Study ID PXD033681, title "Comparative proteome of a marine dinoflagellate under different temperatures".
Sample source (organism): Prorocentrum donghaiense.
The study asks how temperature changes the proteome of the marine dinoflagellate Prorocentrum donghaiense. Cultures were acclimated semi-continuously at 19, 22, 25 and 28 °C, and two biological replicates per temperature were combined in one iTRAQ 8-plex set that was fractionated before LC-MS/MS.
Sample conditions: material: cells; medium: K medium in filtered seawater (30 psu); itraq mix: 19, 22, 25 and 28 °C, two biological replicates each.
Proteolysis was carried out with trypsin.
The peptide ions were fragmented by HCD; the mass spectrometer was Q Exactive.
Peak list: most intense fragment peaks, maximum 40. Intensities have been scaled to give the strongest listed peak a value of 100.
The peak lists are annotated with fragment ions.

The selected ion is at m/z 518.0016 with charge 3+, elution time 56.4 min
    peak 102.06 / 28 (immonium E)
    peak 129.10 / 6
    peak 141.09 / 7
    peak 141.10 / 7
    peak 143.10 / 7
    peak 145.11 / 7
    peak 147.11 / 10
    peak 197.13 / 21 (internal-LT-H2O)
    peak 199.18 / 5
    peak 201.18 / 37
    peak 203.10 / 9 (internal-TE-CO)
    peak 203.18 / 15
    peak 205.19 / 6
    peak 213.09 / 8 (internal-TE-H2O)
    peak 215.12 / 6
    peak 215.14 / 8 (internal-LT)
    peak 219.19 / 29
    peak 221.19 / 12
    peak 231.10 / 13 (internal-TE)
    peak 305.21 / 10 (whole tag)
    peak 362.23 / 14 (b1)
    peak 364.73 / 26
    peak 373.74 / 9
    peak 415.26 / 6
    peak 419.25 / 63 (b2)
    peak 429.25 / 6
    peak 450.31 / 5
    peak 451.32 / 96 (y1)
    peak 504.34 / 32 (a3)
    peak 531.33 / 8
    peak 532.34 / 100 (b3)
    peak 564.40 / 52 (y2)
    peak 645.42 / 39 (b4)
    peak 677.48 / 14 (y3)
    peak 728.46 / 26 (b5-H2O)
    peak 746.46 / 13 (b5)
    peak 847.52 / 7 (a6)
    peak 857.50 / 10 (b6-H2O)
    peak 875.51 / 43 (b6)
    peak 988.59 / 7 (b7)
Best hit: (itraq8)-GGILTELLK(itraq8)
Est. probability: 99%
Modified residues: an iTRAQ 8-plex tag on the N-terminus and an iTRAQ 8-plex tag on K9 | Calculated monoisotopic mass: 1550.9857 Da | Explained intensity: 74% | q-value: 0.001 | Measured neutral mass: 1550.983 Da